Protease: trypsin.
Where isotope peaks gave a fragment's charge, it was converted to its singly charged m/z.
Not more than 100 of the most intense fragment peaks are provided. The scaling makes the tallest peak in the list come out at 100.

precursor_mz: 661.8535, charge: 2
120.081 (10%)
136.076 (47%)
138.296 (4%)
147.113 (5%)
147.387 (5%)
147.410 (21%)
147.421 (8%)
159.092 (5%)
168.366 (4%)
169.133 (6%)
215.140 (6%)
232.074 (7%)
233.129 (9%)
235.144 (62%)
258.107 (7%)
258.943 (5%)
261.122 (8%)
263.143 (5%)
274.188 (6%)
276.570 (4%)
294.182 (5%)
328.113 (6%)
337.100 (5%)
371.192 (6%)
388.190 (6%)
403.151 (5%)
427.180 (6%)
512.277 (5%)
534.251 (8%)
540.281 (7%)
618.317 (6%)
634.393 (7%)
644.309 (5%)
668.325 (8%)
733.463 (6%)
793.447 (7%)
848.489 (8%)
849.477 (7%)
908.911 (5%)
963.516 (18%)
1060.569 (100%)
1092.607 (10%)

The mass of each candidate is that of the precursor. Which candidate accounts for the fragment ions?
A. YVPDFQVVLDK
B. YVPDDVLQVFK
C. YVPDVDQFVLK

YVPDDVLQVFK (B).

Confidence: 0.99
Ions assigned: 147.113 y1, 294.182 y2, 634.393 y5, 733.463 y6, 848.489 y7, 963.516 y8, 1060.569 y9, 263.143 b2, 235.144 a2, 328.113 internal-PDD, 427.180 internal-VPDD, 668.325 internal-PDDVLQ, 120.081 imm(F), 136.076 imm(Y)